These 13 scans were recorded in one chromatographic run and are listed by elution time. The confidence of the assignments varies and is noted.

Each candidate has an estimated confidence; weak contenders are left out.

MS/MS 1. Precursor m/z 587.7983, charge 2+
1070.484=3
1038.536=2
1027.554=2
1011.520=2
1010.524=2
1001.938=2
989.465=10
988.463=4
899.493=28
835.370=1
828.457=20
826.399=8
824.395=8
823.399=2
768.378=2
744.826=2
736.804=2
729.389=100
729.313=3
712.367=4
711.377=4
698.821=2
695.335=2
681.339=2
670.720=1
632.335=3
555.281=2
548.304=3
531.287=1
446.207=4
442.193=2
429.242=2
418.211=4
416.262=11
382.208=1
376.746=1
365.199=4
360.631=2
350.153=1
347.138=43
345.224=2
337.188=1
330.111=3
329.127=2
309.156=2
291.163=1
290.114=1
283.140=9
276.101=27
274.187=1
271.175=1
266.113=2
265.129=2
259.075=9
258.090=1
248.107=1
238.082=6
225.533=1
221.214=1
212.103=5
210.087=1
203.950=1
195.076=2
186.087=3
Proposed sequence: M[Oxidation]QAVPTDQLR
Confidence: near certain, 99%
Mods: oxidation on M1
Molecular formula: C48H83N15O17S
Cleavages seen: 7 of 9
Fragment annotation: 729.389 y6 | 347.138 b3 | 899.493 y8 | 276.101 b2 | 828.457 y7 | 416.262 y3 | 259.075 b2-17 | 283.140 b3-64 | 212.103 b2-64 | 418.211 a4 | 712.367 y6-17 | 365.199 y6^2+ | 446.207 b4 | 711.377 y6-18 | 632.335 y5 | 330.111 b3-17 | 1027.554 y9 | 442.193 internal PTDQ | 823.399 b8-64 | 1011.520 y9-17 isotope | 329.127 b3-18 | 1010.524 y9-17 | 555.281 internal PTDQL | 695.335 b7-64 | 531.287 y4 | 382.208 b4-64 | 248.107 a2 | 258.090 b2-18 | 271.175 y2-17

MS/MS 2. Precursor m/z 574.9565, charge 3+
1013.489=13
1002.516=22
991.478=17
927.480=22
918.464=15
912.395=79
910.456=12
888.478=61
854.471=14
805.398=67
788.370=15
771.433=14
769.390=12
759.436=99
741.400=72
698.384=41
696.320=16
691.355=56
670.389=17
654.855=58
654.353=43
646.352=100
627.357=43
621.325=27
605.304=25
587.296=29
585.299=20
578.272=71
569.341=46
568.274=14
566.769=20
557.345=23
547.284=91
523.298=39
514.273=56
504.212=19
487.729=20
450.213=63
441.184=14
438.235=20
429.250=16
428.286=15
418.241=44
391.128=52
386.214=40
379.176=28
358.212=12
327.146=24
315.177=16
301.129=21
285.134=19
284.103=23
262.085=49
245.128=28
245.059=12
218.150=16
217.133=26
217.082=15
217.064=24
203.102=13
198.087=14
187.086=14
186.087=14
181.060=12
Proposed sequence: LKNDNIISEEEYQK
Confidence: very likely, 90%
Mods: none
Molecular formula: C74H119N19O28
Cleavages seen: 5 of 13
Fragment annotation: 912.395 y7 | 514.273 b9^2+ | 698.384 b6 | 438.235 y3 | 585.299 b5 | 670.389 a6 | 696.320 y5 | 568.274 b5-17
Probably co-isolated: M[Oxidation]NELVEAATR, charge 2, m/z 575.28; its peaks: 262.085 b2 | 391.128 b3 | 418.241 y4 | 504.212 b4 | 547.284 y5 | 646.352 y6 | 759.436 y7 | 888.478 y8 | 1002.516 y9

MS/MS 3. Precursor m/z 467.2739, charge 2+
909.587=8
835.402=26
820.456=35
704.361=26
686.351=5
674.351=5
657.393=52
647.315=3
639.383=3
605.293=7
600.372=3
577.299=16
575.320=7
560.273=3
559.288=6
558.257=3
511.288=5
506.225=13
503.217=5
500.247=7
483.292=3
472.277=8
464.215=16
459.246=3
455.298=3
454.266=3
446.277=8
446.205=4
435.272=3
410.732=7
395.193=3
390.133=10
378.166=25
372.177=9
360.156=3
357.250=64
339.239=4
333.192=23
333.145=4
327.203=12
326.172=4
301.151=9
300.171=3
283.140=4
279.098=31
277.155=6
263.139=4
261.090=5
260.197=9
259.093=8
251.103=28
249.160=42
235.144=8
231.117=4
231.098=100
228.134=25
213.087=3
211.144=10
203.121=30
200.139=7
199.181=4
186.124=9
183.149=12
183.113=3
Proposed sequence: TPFSAGLLK
Confidence: toss-up, 60%
Other candidates: anything else [toss-up, 40%]
Fragment annotation: 260.197 y2 | 674.351 b7
Probably co-isolated: VMEELWK, charge 2, m/z 467.74; its peaks: 231.117 b2 | 333.192 y2 | 360.156 b3 | 446.277 y3 | 575.320 y4 | 704.361 y5 | 835.402 y6

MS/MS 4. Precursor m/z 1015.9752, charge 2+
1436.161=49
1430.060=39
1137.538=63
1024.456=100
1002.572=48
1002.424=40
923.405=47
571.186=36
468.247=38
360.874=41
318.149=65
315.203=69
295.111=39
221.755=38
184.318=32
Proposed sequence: VAM[Oxidation]FENSVITGEENFAEK
Confidence: toss-up, 60%
Other candidates: anything else [toss-up, 40%]
Fragment annotation: 1024.456 y9 | 318.149 b3 | 1137.538 y10 | 923.405 y8

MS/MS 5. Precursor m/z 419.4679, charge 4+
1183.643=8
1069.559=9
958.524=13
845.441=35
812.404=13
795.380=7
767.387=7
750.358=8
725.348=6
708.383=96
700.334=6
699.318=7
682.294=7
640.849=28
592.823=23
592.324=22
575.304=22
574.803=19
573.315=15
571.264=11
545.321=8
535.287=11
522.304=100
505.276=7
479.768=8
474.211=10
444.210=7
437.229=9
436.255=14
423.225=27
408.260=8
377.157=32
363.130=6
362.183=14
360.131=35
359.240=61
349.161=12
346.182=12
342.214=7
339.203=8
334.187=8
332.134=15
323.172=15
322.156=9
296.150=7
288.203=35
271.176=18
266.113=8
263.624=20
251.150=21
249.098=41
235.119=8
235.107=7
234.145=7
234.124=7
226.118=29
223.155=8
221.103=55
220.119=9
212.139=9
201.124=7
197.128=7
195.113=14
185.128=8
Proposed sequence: EQHPPQLHWYALR
Confidence: near certain, 99%
Mods: none
Molecular formula: C78H111N23O19
Cleavages seen: 8 of 12
Fragment annotation: 522.304 y4 | 708.383 y5 | 359.240 y3 | 845.441 y6 | 288.203 y2 | 377.157 b3-18 | 226.118 internal PQ | 640.849 y10^2+ | 423.225 y6^2+ | 592.823 y9^2+ isotope | 592.324 y9^2+ | 251.150 internal LH | 271.176 y2-17 | 323.172 internal PPQ | 573.315 internal PPQLH | 436.255 internal PPQL | 195.113 internal PP | 958.524 y7 | 812.404 b7-18 | 346.182 y5-17^2+ | 535.287 y8-17^2+ | 571.264 b5-18 | 474.211 b4-18 | 1069.559 y8-17 | 437.229 internal LHW | 1183.643 y9 | 235.119 internal HP | 479.768 y7^2+ | 223.155 internal LH-28 | 339.203 internal PQL | 185.128 internal AL | 699.318 b6-18 | 235.107 internal YA | 342.214 y3-17 | 505.276 y4-17

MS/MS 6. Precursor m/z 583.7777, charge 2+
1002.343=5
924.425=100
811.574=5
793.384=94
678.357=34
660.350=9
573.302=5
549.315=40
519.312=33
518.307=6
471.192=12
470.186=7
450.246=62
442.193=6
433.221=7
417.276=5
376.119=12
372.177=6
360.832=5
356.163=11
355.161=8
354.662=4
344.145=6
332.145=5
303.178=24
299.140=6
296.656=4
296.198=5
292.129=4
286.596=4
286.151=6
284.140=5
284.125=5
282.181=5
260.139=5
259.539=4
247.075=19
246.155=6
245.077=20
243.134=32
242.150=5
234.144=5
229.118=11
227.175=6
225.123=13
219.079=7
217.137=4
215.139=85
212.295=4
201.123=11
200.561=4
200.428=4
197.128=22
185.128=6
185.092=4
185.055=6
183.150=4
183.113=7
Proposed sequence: ELMDEVFGAR
Confidence: near certain, 99%
Mods: none
Molecular formula: C50H79N13O17S
Cleavages seen: 7 of 9
Fragment annotation: 924.425 y8 | 793.384 y7 | 215.139 a2 | 450.246 y4 | 549.315 y5 | 678.357 y6 | 243.134 b2 | 303.178 y3 | 245.077 internal DE | 247.075 internal MD | 225.123 b2-18 | 376.119 internal MDE | 471.192 b4-18 | 356.163 b3-18 | 229.118 internal EV | 201.123 internal EV-28 | 660.350 y6-18 | 219.079 internal MD-28 | 433.221 y4-17 | 344.145 internal DEV | 286.151 y3-17 | 246.155 y2

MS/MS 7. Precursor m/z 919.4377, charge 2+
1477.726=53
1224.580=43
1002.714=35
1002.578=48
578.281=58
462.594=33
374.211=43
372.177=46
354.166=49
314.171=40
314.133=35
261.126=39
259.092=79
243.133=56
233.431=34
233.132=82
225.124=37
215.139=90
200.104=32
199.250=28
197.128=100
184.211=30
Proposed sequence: EIEELAEFIADENTSK
Confidence: very likely, 90%
Mods: none
Molecular formula: C79H124N18O32
Cleavages seen: 4 of 15
Fragment annotation: 215.139 a2 | 578.281 y5 | 243.133 b2 | 354.166 b3-18 | 372.177 b3 | 1224.580 y11 | 314.171 internal ELA | 225.124 b2-18

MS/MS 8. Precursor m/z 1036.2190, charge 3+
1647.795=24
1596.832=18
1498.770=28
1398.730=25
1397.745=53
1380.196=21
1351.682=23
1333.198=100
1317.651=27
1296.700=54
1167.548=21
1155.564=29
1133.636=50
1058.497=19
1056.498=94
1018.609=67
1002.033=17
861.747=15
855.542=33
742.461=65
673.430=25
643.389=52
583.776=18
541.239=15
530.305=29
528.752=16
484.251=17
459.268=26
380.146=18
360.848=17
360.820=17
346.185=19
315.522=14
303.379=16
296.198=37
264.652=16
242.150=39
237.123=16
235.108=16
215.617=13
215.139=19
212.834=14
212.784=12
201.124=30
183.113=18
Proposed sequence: VTIQPTERPGTTTDVLTYDYLVIALGNR
Confidence: very likely, 90%
Mods: none
Molecular formula: C138H224N36O45
Cleavages seen: 13 of 27
Fragment annotation: 1333.198 y24^2+ | 1018.609 y9 | 742.461 y7 | 1296.700 y11 | 1397.745 y12 | 643.389 y6 | 1133.636 y10 | 242.150 internal IQ | 296.198 b3-18 | 855.542 y8 | 201.124 b2 | 530.305 y5 | 459.268 y4 | 215.139 internal TI | 346.185 y3 | 183.113 b2-18 | 1596.832 b15 | 380.146 internal TYD | 484.251 internal PTER

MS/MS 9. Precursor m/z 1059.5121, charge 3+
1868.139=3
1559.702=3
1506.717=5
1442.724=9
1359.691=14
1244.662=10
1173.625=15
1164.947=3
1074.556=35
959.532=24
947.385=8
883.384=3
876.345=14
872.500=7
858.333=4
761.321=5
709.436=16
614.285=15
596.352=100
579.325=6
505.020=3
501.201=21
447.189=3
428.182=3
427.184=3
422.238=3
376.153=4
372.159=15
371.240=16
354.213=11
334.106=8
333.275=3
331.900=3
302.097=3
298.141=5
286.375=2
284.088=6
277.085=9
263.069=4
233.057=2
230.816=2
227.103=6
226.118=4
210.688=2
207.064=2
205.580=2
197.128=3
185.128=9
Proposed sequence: ALEGDPEAEKQIM[Oxidation]ELM[Oxidation]DAVDSYIPQPVR
Confidence: very likely, 90%
Mods: oxidation on M13 and oxidation on M16
Molecular formula: C136H218N34O49S2
Cleavages seen: 11 of 27
Fragment annotation: 596.352 y5 | 1074.556 y9 | 959.532 y8 | 709.436 y6 | 371.240 y3 | 1173.625 y10 | 1359.691 y12 | 354.213 y3-17 | 1244.662 y11 | 185.128 b2 | 277.085 internal M[Oxidation]E | 1442.724 y13-64 | 334.106 internal M[Oxidation]DA | 872.500 y7 | 579.325 y5-17 | 284.088 internal EGD-18 | 227.103 internal PE | 1506.717 y13 | 298.141 internal PEA | 263.069 internal M[Oxidation]D | 376.153 internal LM[Oxidation]D | 226.118 internal PQ | 197.128 internal PV | 427.184 internal PEAE | 447.189 internal LM[Oxidation]DA | 422.238 internal PQPV | 302.097 internal EGD

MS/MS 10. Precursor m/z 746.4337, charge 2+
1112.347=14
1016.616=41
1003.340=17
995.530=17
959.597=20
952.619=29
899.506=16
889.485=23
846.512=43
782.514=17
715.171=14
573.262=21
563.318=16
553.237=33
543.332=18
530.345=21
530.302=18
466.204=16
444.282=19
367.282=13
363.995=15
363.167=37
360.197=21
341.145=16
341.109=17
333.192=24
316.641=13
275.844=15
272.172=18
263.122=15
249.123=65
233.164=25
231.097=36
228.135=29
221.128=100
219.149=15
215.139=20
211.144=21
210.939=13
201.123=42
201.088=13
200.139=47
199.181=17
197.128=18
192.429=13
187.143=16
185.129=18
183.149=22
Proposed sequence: TFNLGLGLVM[Oxidation]IVAK
Confidence: very likely, 90%
Mods: oxidation on M10
Molecular formula: C69H118N16O18S
Cleavages seen: 5 of 13
Fragment annotation: 221.128 a2 | 249.123 b2 | 200.139 y2-18 | 846.512 y8 | 201.123 y2-17 | 1016.616 y10 | 363.167 b3 | 952.619 y10-64 | 228.135 internal GLG | 360.197 internal LVM[Oxidation] | 959.597 y9 | 782.514 y8-64

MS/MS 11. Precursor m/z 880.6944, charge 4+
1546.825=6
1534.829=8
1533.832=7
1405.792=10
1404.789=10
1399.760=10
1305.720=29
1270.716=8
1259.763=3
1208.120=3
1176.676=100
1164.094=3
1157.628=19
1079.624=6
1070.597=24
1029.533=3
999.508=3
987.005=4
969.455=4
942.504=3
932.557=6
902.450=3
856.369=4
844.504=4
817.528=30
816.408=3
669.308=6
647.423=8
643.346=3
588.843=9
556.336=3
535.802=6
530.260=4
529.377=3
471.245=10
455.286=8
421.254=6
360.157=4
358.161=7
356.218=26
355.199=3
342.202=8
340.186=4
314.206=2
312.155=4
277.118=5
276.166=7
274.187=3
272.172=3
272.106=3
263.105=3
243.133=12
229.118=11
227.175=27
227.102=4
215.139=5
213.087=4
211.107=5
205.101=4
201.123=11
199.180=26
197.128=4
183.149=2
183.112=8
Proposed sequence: MTGSSLLDDGKPVDELDSLFELSPEEWLLRK
Confidence: very likely, 90%
Mods: none
Molecular formula: C156H247N37O53S
Cleavages seen: 8 of 30
Fragment annotation: 1070.597 y8 | 1157.628 y9 | 1399.760 y11 | 1270.716 y10 | 1546.825 y12 | 535.802 y8^2+ | 205.101 a2 | 844.504 y6 | 1208.120 y20^2+ | 272.106 b3-18 | 529.377 y4

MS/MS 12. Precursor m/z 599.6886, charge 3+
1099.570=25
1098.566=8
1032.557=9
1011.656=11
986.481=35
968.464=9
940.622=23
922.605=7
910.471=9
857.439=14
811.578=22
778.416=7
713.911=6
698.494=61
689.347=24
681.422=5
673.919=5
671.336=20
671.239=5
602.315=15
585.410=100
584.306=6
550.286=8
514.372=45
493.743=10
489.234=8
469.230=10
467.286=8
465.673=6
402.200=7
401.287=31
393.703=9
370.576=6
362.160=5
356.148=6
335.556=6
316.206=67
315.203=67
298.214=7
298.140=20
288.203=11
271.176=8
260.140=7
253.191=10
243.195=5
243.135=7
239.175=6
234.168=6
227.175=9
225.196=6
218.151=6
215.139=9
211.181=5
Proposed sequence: SGKESLSPAELLALILR
Confidence: near certain, 99%
Mods: none
Molecular formula: C80H141N21O25
Cleavages seen: 12 of 16
Fragment annotation: 585.410 y5 | 698.494 y6 | 514.372 y4 | 986.481 b10 | 401.287 y3 | 1099.570 b11 | 689.347 b7 | 940.622 y8 | 811.578 y7 | 671.336 b7-18 | 298.140 internal PAE | 602.315 b6 | 857.439 b9 | 288.203 y2 | 1011.656 y9 | 493.743 b10^2+ | 393.703 b8^2+ | 968.464 b10-18 | 215.139 internal EL-28 | 227.175 internal LL | 550.286 b11^2+ | 271.176 y2-17 | 489.234 b5 | 298.214 internal LLA | 243.135 internal EL | 402.200 b4 | 922.605 y8-18 | 584.306 b6-18

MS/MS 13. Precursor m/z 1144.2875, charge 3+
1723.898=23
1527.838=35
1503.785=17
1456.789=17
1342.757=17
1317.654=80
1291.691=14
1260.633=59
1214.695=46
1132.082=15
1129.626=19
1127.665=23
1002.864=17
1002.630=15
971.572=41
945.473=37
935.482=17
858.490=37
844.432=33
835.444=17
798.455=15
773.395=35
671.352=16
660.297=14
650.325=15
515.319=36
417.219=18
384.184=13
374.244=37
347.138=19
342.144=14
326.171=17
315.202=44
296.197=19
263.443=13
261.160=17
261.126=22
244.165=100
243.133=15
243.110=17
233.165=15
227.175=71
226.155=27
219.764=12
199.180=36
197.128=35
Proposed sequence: ILFVGNTAIDSLVTLM[Oxidation]AQANQSGVLETLSLAPK
Confidence: very likely, 90%
Mods: oxidation on M16
Molecular formula: C152H256N38O49S
Cleavages seen: 12 of 32
Fragment annotation: 244.165 y2 | 227.175 b2 | 1214.695 y12 | 315.202 y3 | 971.572 y9 | 374.244 b3 | 858.490 y8 | 515.319 y5 | 199.180 a2 | 1527.838 y15 | 226.155 y2-18 | 1127.665 y11 | 261.126 internal LM[Oxidation] | 347.138 internal M[Oxidation]AQ | 243.110 internal NQ | 1456.789 y14 | 261.160 internal LF | 1342.757 y13 | 233.165 internal LF-28 | 243.133 internal LE | 798.455 b8-18

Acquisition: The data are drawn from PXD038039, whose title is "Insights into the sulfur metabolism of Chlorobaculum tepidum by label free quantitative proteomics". Organism(s): Chlorobaculum tepidum TLS. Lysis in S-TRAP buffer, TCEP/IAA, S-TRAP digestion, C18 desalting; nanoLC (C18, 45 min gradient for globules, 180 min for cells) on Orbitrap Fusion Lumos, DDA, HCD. Proteins were subjected to digestion with trypsin. Ion dissociation was performed by HCD.